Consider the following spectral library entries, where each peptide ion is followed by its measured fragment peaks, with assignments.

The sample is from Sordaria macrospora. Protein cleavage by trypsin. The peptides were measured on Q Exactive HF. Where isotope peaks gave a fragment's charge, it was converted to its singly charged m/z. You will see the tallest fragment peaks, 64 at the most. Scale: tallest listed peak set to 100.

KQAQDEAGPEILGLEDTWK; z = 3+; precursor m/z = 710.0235
[147.113, 6] <y1>
[155.082, 5] <internal-GP>
[159.093, 4] <Imm-W>
[171.113, 4] <internal-LG>
[175.120, 4]
[199.109, 4] <internal-PE-28>
[199.181, 3]
[201.124, 3]
[217.083, 3] <internal-DT>
[227.103, 20] <internal-PE>
[229.119, 3]
[240.099, 3]
[243.135, 3] <internal-EI>
[244.166, 3]
[245.075, 3] <internal-DE>
[256.130, 2]
[257.112, 4]
[283.144, 2]
[284.124, 11] <internal-GPE>
[299.140, 4]
[300.154, 2] <internal-GLE>
[316.115, 3] <internal-DEA>
[327.134, 3]
[333.193, 15] <y2>
[340.188, 6] <internal-PEI>
[404.181, 3]
[434.241, 12] <y3>
[456.258, 3] <b4>
[463.224, 3] <b9(2+)>
[513.743, 2]
[516.233, 6]
[549.268, 12] <y4>
[571.292, 4]
[575.283, 3] <b11-18(2+)>
[601.326, 4]
[658.843, 4]
[659.333, 2]
[660.310, 2]
[678.313, 16] <y5>
[684.298, 5]
[700.322, 8] <b6>
[702.314, 3]
[753.365, 3]
[771.364, 15] <b7>
[787.367, 5]
[791.395, 14] <y6>
[810.371, 9] <b8-18>
[828.386, 28] <b8>
[830.403, 8] <y7-18>
[848.417, 100] <y7>
[851.355, 4]
[888.497, 6]
[904.432, 2]
[911.500, 2]
[943.467, 3]
[950.422, 5]
[961.500, 38] <y8>
[1014.419, 4]
[1036.473, 3] <b10-18>
[1037.462, 3] <b10-17>
[1054.483, 67] <b10>
[1074.588, 9] <y9>
[1167.566, 21] <b11>
[1203.617, 3]
Match confidence: 0.99

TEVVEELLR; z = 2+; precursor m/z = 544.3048
[84.045, 4] <Imm-E-18>
[84.082, 8]
[86.097, 60] <Imm-L/I>
[101.071, 4]
[102.056, 7] <Imm-E>
[104.053, 6]
[110.072, 6]
[120.081, 43]
[129.103, 13]
[130.087, 6]
[136.076, 38]
[140.071, 9]
[147.113, 11]
[159.077, 4]
[168.066, 9]
[171.113, 4]
[171.150, 10] <internal-VV-28>
[173.129, 7]
[175.119, 27] <y1>
[183.150, 5]
[185.092, 11]
[185.165, 13]
[187.145, 8]
[197.129, 4]
[199.146, 5] <internal-VV>
[199.181, 12] <internal-LL-28>
[201.123, 10] <internal-EV-28>
[203.103, 66] <a2>
[211.144, 4]
[213.087, 4] <b2-18>
[213.160, 4]
[215.140, 10]
[219.150, 27]
[227.176, 7] <internal-LL>
[229.120, 6] <internal-EV>
[231.098, 100] <b2>
[244.166, 10]
[247.144, 8]
[260.198, 5]
[271.103, 4]
[271.171, 5]
[274.188, 7]
[288.202, 4] <y2>
[312.153, 4] <b3-18>
[330.166, 18] <b3>
[341.219, 49]
[346.174, 6]
[358.161, 4] <internal-VEE>
[401.287, 9] <y3>
[517.307, 4]
[530.331, 14] <y4>
[586.320, 6]
[616.376, 4]
[626.350, 9]
[631.345, 13]
[641.359, 4] <y5-18>
[659.374, 47] <y5>
[745.433, 4]
[758.443, 62] <y6>
[840.481, 11] <y7-17>
[857.510, 72] <y7>
[861.436, 4]
[955.549, 5]
[985.402, 6]
Match confidence: 0.99

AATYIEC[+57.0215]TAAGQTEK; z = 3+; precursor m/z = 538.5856
[115.087, 19] <a2>
[120.081, 7]
[129.103, 45] <y1-18>
[130.087, 10] <y1-17>
[133.043, 8] <Imm-C(cam)>
[136.076, 76] <Imm-Y>
[143.082, 19] <b2>
[147.113, 21] <y1>
[173.093, 7]
[173.129, 12]
[175.120, 16]
[183.113, 10]
[185.092, 7]
[186.087, 7]
[187.072, 7]
[201.124, 7]
[226.119, 15] <b3-18>
[228.135, 8]
[237.124, 18]
[238.120, 7]
[243.133, 6]
[244.130, 13] <b3>
[249.160, 9]
[262.152, 44]
[265.119, 15]
[270.109, 8]
[270.146, 10]
[276.153, 15] <y2>
[299.061, 38]
[301.060, 34]
[318.146, 8]
[331.199, 15]
[338.184, 12]
[377.201, 24] <y3>
[380.204, 7]
[389.182, 9] <b4-18>
[398.167, 18]
[417.036, 16]
[442.234, 7]
[490.257, 7]
[502.268, 9] <b5-18>
[520.277, 6] <b5>
[562.284, 49] <y5>
[591.313, 18]
[614.331, 9]
[615.320, 6] <y6-18>
[631.307, 28] <b6-18>
[633.322, 75] <y6>
[637.301, 8]
[662.352, 21]
[704.361, 33] <y7>
[724.330, 18]
[728.359, 100]
[760.404, 27]
[783.371, 12]
[805.407, 18] <y8>
[813.381, 9]
[819.425, 7]
[829.425, 7]
[834.421, 20]
[962.464, 8]
[965.436, 6] <y9>
[1355.746, 7]
[1401.658, 9]
Match confidence: 0.99

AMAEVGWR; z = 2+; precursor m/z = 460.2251
[70.066, 40]
[72.082, 35] <Imm-V>
[74.061, 6]
[84.045, 13] <Imm-E-18>
[84.082, 23]
[86.097, 73]
[101.072, 8]
[102.056, 10] <Imm-E>
[104.054, 19] <Imm-M>
[110.072, 58]
[115.087, 6]
[120.081, 24]
[123.117, 8]
[127.087, 99]
[129.066, 6]
[129.103, 32]
[130.087, 12]
[136.076, 38]
[143.118, 7]
[147.113, 21]
[157.134, 16]
[158.093, 11] <y1-17>
[159.091, 10] <Imm-W>
[169.097, 10]
[173.092, 8]
[175.091, 100] <a2>
[175.119, 45] <y1>
[183.113, 6]
[185.129, 10]
[185.165, 6]
[195.076, 6]
[201.087, 16]
[201.124, 9]
[203.085, 53] <b2>
[204.135, 15]
[213.088, 8]
[213.160, 6]
[215.140, 6]
[216.124, 47]
[231.098, 10]
[235.107, 10]
[237.136, 13]
[241.083, 6]
[247.119, 10]
[248.161, 17]
[265.130, 18]
[268.166, 13]
[274.122, 12] <b3>
[274.187, 12]
[275.172, 8]
[294.183, 7]
[413.250, 6]
[418.220, 28] <y3>
[451.276, 5]
[492.225, 7]
[517.289, 52] <y4>
[621.267, 10]
[646.332, 30] <y5>
[654.432, 51]
[657.368, 6]
[660.410, 17]
[717.370, 97] <y6>
[729.441, 6]
[734.352, 7]
Match confidence: 0.99

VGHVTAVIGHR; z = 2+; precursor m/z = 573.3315
[84.045, 4]
[84.081, 10]
[86.097, 32] <Imm-L/I>
[101.071, 4]
[102.056, 6]
[110.072, 48] <Imm-H>
[129.103, 17] <a2>
[130.087, 5]
[136.076, 8]
[138.066, 5]
[147.113, 7]
[157.134, 14]
[173.092, 4] <internal-TA>
[175.119, 23] <y1>
[185.092, 3]
[185.129, 17]
[195.089, 13] <internal-GH>
[201.088, 5]
[209.140, 14] <internal-HV-28>
[218.150, 3]
[222.051, 3]
[237.135, 15] <internal-HV>
[240.098, 4]
[258.107, 5]
[266.161, 5] <a3>
[276.146, 8] <b3-18>
[294.156, 90] <b3>
[329.143, 3]
[332.145, 5]
[355.208, 4]
[365.230, 13] <a4>
[369.200, 9] <y3>
[393.224, 16] <b4>
[395.202, 3] <internal-GHVT>
[407.713, 3]
[442.240, 9]
[472.248, 9]
[476.259, 3] <b5-18>
[482.284, 9] <y4>
[494.270, 3] <b5>
[506.275, 4]
[547.299, 4] <b6-18>
[564.328, 7] <precursor-18(2+)>
[564.822, 3] <precursor-17(2+)>
[565.314, 6] <b6>
[581.353, 10] <y5>
[605.307, 14]
[652.390, 25] <y6>
[704.373, 11]
[709.409, 4]
[735.422, 3] <y7-18>
[736.404, 4]
[753.439, 100] <y7>
[813.419, 8]
[815.401, 4]
[832.424, 5]
[834.483, 2] <b9>
[852.506, 49] <y8>
[961.473, 11]
[971.552, 6] <b10>
[989.567, 27] <y9>
[1032.514, 9]
[1033.496, 2]
[1046.588, 16] <y10>
Match confidence: 0.99

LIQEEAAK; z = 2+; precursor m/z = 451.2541
[70.066, 9]
[72.082, 7]
[84.045, 6] <Imm-E-18>
[84.082, 8] <Imm-K-17>
[86.097, 100] <Imm-L/I>
[101.071, 8] <Imm-Q>
[102.056, 5] <Imm-E>
[110.072, 8]
[115.087, 1]
[120.081, 2]
[129.103, 12] <y1-18>
[130.087, 4] <y1-17>
[136.076, 3]
[147.113, 10] <y1>
[158.093, 2]
[166.062, 2]
[175.119, 9]
[179.049, 3]
[199.181, 95] <a2>
[200.140, 1] <y2-18>
[201.087, 2] <internal-EA>
[210.026, 6]
[218.150, 7] <y2>
[222.349, 1]
[225.099, 3]
[227.176, 12] <b2>
[237.137, 3]
[241.081, 5]
[242.151, 3] <internal-IQ>
[258.109, 4] <internal-QE>
[288.204, 3]
[289.187, 11] <y3>
[312.119, 2] <internal-EEA-18>
[330.129, 2] <internal-EEA>
[332.698, 1]
[334.180, 2]
[336.661, 2]
[369.140, 2] <internal-QEE-18>
[370.124, 7]
[387.151, 3] <internal-QEE>
[394.711, 2] <y7(2+)>
[400.222, 3] <y4-18>
[418.231, 10] <y4>
[440.178, 4]
[441.162, 8]
[458.188, 4] <internal-QEEA>
[511.217, 2]
[512.204, 2]
[529.218, 3]
[547.274, 13] <y5>
[570.298, 3]
[634.299, 6]
[639.307, 2]
[657.322, 20] <y6-18>
[658.307, 27] <y6-17>
[664.330, 3]
[675.331, 41] <y6>
[692.342, 4]
[731.353, 6]
[788.415, 8] <y7>
[801.397, 4]
Match confidence: 0.99